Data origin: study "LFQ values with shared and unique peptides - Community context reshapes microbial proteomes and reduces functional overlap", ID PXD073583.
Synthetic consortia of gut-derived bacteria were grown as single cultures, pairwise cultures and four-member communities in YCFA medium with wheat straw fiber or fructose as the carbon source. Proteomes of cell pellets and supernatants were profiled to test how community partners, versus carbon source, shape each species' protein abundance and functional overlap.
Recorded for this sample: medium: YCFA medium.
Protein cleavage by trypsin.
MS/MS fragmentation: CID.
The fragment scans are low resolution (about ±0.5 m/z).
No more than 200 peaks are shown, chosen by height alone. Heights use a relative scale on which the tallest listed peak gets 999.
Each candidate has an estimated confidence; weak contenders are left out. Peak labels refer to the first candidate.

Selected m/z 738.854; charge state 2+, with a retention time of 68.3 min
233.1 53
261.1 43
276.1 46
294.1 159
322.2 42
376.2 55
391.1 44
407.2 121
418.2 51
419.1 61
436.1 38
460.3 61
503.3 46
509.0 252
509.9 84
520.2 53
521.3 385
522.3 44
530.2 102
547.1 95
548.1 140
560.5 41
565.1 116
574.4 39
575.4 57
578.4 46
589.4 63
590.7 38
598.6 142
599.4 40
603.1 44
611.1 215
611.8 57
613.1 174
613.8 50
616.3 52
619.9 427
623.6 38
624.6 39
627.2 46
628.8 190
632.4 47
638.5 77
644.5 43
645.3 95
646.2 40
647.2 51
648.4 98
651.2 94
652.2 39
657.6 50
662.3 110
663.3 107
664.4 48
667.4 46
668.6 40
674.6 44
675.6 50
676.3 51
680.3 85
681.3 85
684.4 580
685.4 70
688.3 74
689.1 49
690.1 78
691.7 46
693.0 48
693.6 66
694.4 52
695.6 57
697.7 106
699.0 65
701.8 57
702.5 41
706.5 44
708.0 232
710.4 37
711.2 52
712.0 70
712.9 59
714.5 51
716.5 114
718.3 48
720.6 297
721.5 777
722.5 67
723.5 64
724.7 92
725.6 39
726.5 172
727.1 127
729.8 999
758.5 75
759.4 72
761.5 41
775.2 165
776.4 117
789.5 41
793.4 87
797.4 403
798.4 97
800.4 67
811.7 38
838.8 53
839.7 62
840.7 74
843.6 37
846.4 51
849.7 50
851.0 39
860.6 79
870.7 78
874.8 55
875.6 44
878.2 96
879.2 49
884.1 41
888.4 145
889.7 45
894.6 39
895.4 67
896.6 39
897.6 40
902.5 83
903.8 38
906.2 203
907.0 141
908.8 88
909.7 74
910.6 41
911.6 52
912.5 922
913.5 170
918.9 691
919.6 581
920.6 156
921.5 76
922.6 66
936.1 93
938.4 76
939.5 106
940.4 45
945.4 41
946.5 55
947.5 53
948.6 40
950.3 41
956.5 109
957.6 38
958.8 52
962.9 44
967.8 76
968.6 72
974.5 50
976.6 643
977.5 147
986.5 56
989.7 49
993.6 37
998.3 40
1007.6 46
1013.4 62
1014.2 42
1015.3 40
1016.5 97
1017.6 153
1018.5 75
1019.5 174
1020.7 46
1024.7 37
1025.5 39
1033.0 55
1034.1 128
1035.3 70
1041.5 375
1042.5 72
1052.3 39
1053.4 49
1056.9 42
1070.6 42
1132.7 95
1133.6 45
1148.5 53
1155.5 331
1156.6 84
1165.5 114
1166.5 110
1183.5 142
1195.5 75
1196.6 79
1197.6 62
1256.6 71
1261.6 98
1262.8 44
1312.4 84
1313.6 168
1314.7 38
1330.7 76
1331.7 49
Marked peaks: a3+ or y2+ = 294.1, b3+ = 322.2, y3+ = 407.2, b4-H2O+ = 418.2, b4-NH3+ = 419.1, b4+ = 436.1, y4-H2O+ = 503.3, y4+ = 521.3, y4+ isotope = 522.3, b5-NH3+ = 548.1, b5+ = 565.1, y10++ = 628.8, b6-H2O+ = 662.3, b6+ = 680.3, y5+ = 684.4, y5+ isotope = 685.4, p-H2O++ = 729.8, b7-H2O+ = 775.2, b7+ = 793.4, y6+ = 797.4, y6+ isotope = 798.4, y7-NH3+ = 895.4, y7-NH3+ isotope = 896.6, y7+ = 912.5, y7+ isotope = 913.5, b8-H2O+ = 938.4, b8+ = 956.5, b8+ isotope = 957.6, y8+ = 1041.5, y8+ isotope = 1042.5, b9-NH3+ = 1053.4, y9+ = 1155.5, y9+ isotope = 1156.6, b10-H2O+ = 1165.5, b10+ = 1183.5, y10+ = 1256.6, y11+ = 1313.6, y11+ isotope = 1314.7
Match: YGTNEDLYNLFK
P(correct): 0.99
PTMs: none
Chemical formula: C68H97N15O22
Bond coverage: 10 of 11
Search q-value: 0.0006
Protein match: Maltose alpha-D-glucosyltransferase/ alpha-amylase (SAMN02745229_03003, A0A1M6AQN2)
Residues: 74-85
Protein's organism: Butyrivibrio fibrisolvens